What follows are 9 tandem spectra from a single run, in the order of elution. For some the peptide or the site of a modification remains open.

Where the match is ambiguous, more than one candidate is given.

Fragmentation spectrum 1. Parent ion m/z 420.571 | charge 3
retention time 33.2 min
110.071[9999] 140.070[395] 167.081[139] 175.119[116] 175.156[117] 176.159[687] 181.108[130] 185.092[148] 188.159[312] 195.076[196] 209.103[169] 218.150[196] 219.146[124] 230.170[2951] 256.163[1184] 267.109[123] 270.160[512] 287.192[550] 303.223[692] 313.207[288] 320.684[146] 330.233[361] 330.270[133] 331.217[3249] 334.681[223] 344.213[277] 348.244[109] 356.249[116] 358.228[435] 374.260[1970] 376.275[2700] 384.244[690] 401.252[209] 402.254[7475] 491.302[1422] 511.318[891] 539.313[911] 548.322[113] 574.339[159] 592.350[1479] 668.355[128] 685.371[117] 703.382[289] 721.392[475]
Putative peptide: [TMT6plex]-TAHETDK[TMT6plex], near certain
Share of listed intensity explained: 85%; Bond coverage: 6 of 6; Protein: Chromobox protein homolog 1 (CBX1, P83916)
Fragment annotation: 110.07: immonium H, 402.25: b2, 331.22: b1, 230.17: tag ion, 376.28: y1, 374.26: a2, 592.35: y3, 491.30: y2, 539.31: b3, 511.32: a3, 303.22: a1, 384.24: b2-H2O, 270.16: b3++, 721.39: y4, 703.38: y4-H2O, 334.68: b4++, 209.10: int(AH), 574.34: y3-H2O, 181.11: int(AH-CO), 668.36: b4, 267.11: int(HE)

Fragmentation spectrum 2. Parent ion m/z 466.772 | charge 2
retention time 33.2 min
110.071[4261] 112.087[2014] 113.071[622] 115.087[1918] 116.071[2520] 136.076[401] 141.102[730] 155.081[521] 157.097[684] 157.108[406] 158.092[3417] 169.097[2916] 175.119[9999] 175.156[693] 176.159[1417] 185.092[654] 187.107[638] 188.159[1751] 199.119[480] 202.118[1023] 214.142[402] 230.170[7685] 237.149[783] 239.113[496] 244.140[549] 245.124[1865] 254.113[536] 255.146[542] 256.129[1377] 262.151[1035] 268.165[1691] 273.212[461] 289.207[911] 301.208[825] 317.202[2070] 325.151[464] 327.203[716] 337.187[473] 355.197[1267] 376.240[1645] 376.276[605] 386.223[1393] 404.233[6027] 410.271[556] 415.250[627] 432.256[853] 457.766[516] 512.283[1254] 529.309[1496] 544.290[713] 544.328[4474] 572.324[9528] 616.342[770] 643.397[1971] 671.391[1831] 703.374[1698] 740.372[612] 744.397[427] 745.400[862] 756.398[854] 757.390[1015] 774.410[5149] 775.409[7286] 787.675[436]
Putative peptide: [TMT6plex]-SSPAVSR, near certain
Share of listed intensity explained: 58%; Bond coverage: 6 of 6; Protein: DENN domain-containing protein 4C (DENND4C, Q5VZ89)
Fragment annotation: 175.12: y1, 572.32: b4, 230.17: tag ion, 404.23: b2, 544.33: a4, 158.09: y1-NH3, 317.20: b1, 112.09: immonium R-NH3, 643.40: a5, 245.12: y2-NH3, 671.39: b5, 268.17: int(PAV), 376.24: a2, 529.31: y5, 386.22: b2-H2O, 256.13: int(SPA), 355.20: int(SPAV), 512.28: y5-NH3, 262.15: y2, 289.21: a1, 432.26: y4, 616.34: y6, 244.14: y2-H2O, 457.77: precursor-H2O++, 157.11: y1-H2O

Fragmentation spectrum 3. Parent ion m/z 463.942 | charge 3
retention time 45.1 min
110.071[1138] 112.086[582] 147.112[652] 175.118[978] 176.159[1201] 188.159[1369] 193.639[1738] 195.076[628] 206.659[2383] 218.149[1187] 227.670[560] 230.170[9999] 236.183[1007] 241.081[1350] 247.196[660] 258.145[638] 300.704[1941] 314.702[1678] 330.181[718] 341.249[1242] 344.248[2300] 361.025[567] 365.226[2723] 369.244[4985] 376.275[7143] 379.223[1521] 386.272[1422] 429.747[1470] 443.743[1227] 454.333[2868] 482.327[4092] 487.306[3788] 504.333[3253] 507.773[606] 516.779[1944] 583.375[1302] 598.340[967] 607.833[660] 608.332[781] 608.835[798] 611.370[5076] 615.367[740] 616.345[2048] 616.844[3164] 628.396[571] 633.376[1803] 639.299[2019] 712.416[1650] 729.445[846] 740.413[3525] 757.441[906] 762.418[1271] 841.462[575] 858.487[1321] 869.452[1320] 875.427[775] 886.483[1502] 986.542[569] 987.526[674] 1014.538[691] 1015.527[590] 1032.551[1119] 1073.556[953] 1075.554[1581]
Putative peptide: [TMT6plex]-RIEEEQK[TMT6plex], toss-up; alternatively [TMT6plex]-RLEEEQK[TMT6plex], toss-up
The I/L forms fit the peaks equally well.
Fragment annotation, taking the likeliest candidate: 230.17: tag ion, 376.28: y1, 611.37: b3-NH3, 482.33: b2-NH3, 487.31: y2-NH3, 740.41: b4-NH3, 504.33: y2, 616.35: y3-NH3, 633.38: y3, 193.64: b1++, 314.70: b3++, 379.22: b4++, 886.48: b5, 386.27: b1, 858.49: a5, 869.45: b5-NH3, 762.42: y4, 443.74: b5++, 757.44: b4, 729.45: a4, 615.37: y3-H2O, 1014.54: b6, 987.53: y6-NH3, 507.77: b6++, 112.09: immonium R-NH3, 628.40: b3, 986.54: y6-H2O

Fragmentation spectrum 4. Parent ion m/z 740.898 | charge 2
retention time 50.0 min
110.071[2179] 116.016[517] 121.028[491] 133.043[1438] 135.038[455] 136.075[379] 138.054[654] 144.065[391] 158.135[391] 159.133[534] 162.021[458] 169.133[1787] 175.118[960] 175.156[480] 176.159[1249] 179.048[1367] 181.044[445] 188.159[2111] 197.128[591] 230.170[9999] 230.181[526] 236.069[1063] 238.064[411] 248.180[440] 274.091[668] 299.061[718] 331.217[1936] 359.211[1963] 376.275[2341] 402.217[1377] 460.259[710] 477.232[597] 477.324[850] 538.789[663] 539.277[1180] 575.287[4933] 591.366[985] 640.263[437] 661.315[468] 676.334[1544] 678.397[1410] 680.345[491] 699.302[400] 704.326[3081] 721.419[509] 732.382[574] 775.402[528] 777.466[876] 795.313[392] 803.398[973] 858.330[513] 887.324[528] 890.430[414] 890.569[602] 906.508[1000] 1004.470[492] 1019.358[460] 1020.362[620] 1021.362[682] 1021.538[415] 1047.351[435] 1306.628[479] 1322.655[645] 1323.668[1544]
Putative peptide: [TMT6plex]-ETDEVSNTK[TMT6plex], near certain
Share of listed intensity explained: 51%; Bond coverage: 8 of 8; Protein: Protein PRRC2C (PRRC2C, Q9Y520)
Fragment annotation: 230.17: tag ion, 575.29: b3, 704.33: b4, 376.28: y1, 359.21: b1, 331.22: a1, 676.33: a4, 678.40: y4, 906.51: y6, 591.37: y3, 803.40: b5, 777.47: y5, 477.32: y2, 460.26: b2, 732.38: precursor-NH3++, 775.40: a5, 1004.47: b7, 1021.54: y7, 890.43: b6

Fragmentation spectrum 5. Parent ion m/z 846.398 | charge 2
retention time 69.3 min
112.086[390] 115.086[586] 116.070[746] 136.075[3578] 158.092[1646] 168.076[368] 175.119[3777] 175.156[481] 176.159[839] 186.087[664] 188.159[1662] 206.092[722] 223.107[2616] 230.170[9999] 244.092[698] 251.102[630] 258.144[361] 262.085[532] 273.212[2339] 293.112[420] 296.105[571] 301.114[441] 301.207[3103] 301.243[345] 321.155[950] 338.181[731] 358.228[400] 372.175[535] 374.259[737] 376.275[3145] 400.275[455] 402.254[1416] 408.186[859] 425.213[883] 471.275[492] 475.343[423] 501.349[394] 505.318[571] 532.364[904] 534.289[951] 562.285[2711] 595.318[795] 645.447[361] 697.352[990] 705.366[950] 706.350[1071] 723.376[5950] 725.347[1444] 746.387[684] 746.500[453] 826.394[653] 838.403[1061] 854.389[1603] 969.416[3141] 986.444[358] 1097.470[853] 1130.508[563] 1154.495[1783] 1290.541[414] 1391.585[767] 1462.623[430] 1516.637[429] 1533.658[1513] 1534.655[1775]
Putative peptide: [TMT6plex]-ATC[Carbamidomethyl]YEDQGISYR, near certain
Share of listed intensity explained: 76%; Bond coverage: 11 of 11; Protein: Tissue-type plasminogen activator (PLAT, P00750)
Fragment annotation: 230.17: tag ion, 723.38: y6, 175.12: y1, 136.08: immonium Y, 969.42: b6, 301.21: b1, 562.29: b3, 223.11: int(SY-CO), 273.21: a1, 1154.50: b8, 158.09: y1-NH3, 854.39: b5, 725.35: b4, 402.25: b2, 706.35: y6-NH3, 838.40: y7, 697.35: a4, 534.29: a3, 321.16: y2-NH3, 705.37: y6-H2O, 425.21: y3, 408.19: y3-NH3, 1097.47: b7, 595.32: y5, 1391.59: y11, 374.26: a2, 338.18: y2, 244.09: int(DQ), 186.09: int(QG), 826.39: a5, 251.10: int(SY), 1130.51: y9, 262.09: int(TC[Carbamidomethyl]), 301.11: int(DQG), 293.11: int(YE), 1290.54: y10, 112.09: immonium R-NH3, 258.14: int(GIS)

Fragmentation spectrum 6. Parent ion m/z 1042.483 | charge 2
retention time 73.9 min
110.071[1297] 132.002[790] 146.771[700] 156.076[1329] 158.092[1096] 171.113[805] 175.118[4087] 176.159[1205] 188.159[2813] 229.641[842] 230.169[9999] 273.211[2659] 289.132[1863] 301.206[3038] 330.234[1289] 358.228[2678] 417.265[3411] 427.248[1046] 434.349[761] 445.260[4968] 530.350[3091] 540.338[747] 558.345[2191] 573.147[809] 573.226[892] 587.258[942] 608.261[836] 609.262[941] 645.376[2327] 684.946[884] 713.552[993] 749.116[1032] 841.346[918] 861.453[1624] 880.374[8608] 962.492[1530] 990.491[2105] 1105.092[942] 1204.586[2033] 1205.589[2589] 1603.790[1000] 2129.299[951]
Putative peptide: [TMT6plex]-AGSISSEEVDGSQGNMMR, near certain
Share of listed intensity explained: 75%; Bond coverage: 10 of 17; Protein: Biorientation of chromosomes in cell division protein 1-like 1 (BOD1L1, Q8NFC6)
Fragment annotation: 230.17: tag ion, 880.37: y8, 445.26: b3, 175.12: y1, 417.27: a3, 530.35: a4, 301.21: b1, 358.23: b2, 273.21: a1, 1205.59: b10 13C, 645.38: b5, 558.35: b4, 990.49: b8, 1204.59: b10, 289.13: y2-NH3, 861.45: b7, 962.49: a8, 330.23: a2, 158.09: y1-NH3, 427.25: b3-H2O, 608.26: y5, 540.34: b4-H2O

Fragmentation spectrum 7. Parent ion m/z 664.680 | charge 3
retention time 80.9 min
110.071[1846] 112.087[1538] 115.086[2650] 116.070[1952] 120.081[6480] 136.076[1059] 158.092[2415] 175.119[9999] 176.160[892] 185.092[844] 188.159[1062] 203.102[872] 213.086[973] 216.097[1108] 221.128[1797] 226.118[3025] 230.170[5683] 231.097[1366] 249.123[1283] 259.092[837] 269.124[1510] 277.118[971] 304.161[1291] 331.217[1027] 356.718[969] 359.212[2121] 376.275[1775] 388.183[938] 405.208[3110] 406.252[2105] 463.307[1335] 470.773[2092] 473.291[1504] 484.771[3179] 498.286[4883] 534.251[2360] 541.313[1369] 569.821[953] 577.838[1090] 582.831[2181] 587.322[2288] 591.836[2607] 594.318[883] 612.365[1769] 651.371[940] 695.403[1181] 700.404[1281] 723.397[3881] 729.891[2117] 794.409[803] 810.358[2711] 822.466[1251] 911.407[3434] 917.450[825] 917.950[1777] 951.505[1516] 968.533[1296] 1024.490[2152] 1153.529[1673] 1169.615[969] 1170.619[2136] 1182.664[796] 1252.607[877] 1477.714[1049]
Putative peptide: [TMT6plex]-ERPQVELTFEETER, near certain
Share of listed intensity explained: 70%; Bond coverage: 12 of 13; Protein: Large ribosomal subunit protein mL40 (MRPL40, Q9NQ50)
Fragment annotation: 175.12: y1, 120.08: immonium F, 230.17: tag ion, 498.29: b2-NH3, 723.40: b4-NH3, 911.41: y7, 484.77: b6++, 405.21: y3, 226.12: int(PQ), 810.36: y6, 591.84: b8++, 158.09: y1-NH3, 534.25: y4, 582.83: b8-H2O++, 1024.49: y8, 359.21: b1, 729.89: b10++, 221.13: int(TF-CO), 612.37: b3, 1153.53: y9, 112.09: immonium R-NH3, 951.51: b6-NH3, 541.31: b7++, 231.10: int(ET), 968.53: b6, 304.16: y2, 249.12: int(TF), 822.47: b5-NH3, 1477.71: y12, 331.22: a1, 213.09: int(ET-H2O), 277.12: int(FE), 388.18: y3-NH3, 1252.61: y10, 203.10: int(ET-CO), 259.09: int(EE), 794.41: b11++, 1182.66: b8

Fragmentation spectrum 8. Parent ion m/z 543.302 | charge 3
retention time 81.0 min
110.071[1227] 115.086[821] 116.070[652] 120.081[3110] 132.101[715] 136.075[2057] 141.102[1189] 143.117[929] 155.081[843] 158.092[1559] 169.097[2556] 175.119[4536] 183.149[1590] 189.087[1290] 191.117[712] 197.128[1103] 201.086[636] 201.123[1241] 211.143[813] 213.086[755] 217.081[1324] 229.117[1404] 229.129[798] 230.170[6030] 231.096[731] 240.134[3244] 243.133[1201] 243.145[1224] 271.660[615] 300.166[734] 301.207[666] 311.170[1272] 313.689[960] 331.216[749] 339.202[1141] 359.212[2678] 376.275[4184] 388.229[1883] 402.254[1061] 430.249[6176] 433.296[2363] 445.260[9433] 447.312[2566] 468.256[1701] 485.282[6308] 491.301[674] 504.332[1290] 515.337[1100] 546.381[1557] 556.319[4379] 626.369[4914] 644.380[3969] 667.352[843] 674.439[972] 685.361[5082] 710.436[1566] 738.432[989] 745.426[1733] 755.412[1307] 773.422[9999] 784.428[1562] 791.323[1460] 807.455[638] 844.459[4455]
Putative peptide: [TMT6plex]-EAITEAVEAPAAAR, near certain
Share of listed intensity explained: 64%; Bond coverage: 10 of 13; Protein: Zinc finger CCCH-type with G patch domain-containing protein (ZGPAT, Q8N5A5)
Fragment annotation: 773.42: b5, 485.28: y5, 430.25: b2, 230.17: tag ion, 685.36: y7, 626.37: b4-H2O, 175.12: y1, 844.46: b6, 556.32: y6, 644.38: b4, 240.13: int(APA), 359.21: b1, 169.10: int(AP), 388.23: y4, 745.43: a5, 468.26: y5-NH3, 784.43: y8, 158.09: y1-NH3, 229.12: int(VE), 755.41: b5-H2O, 311.17: int(APAA), 201.12: int(VE-CO), 243.15: y5++, 141.10: int(AP-CO), 515.34: a3, 402.25: a2, 667.35: y7-H2O, 229.13: y2-NH3, 213.09: int(TE-H2O), 331.22: a1, 300.17: y3-NH3, 231.10: int(TE), 201.09: int(EA)

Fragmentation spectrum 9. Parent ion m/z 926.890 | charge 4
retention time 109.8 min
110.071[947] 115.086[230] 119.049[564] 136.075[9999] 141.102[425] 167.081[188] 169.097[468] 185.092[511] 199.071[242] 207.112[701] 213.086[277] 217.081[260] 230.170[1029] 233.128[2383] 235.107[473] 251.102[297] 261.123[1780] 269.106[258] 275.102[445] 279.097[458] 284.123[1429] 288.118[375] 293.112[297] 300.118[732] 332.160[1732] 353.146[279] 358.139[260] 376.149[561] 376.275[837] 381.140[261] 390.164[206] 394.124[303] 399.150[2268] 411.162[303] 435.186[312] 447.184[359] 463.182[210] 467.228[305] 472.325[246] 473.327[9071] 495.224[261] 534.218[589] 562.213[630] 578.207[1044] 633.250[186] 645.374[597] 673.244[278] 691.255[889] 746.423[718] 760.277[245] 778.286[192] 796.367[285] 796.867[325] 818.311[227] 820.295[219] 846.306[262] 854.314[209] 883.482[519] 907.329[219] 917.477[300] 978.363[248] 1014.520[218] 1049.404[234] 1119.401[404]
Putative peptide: [Acetyl]-SYPADDYESEAAYDPYAYPSDYDMHTGDPK[TMT6plex], very likely
Share of listed intensity explained: 89%; Bond coverage: 11 of 29; Protein: Eukaryotic translation initiation factor 3 subunit L (EIF3L, Q9Y262)
Fragment annotation: 136.08: immonium Y, 473.33: y2, 233.13: int(YP-CO), 399.15: int(PADD), 261.12: int(YP), 332.16: int(YPA), 284.12: int(PAD), 578.21: int(PSDYD), 230.17: tag ion, 110.07: immonium H, 691.26: b6, 376.28: y1, 300.12: int(PSD), 746.42: y5, 207.11: int(AY-CO), 562.21: int(PADDY), 645.37: y4, 376.15: int(YDP), 883.48: y6, 185.09: int(PS), 235.11: int(AY), 169.10: int(PA), 279.10: int(DY), 275.10: b2-H2O, 141.10: int(PA-CO), 288.12: int(SEA), 447.18: int(YPAD), 796.87: y12++ 13C, 435.19: int(EAAY), 411.16: int(HTGD), 394.12: int(DDY), 251.10: int(DY-CO), 293.11: b2, 796.37: y12++, 673.24: b6-H2O, 213.09: int(DP), 495.22: int(PYAY), 217.08: int(ES), 269.11: int(MH), 199.07: int(ES-H2O), 1014.52: y7, 463.18: int(YPSD), 854.31: b7, 390.16: b3, 167.08: int(PS-H2O)

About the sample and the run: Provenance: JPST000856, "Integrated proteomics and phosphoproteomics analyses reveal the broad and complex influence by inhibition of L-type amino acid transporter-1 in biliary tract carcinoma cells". The sample was sourced from Homo sapiens. The sample: strain: KKU-100; material: biliary tract cancer cells; extract: whole proteome. Digest: trypsin. The instrument in this experiment was Q Exactive.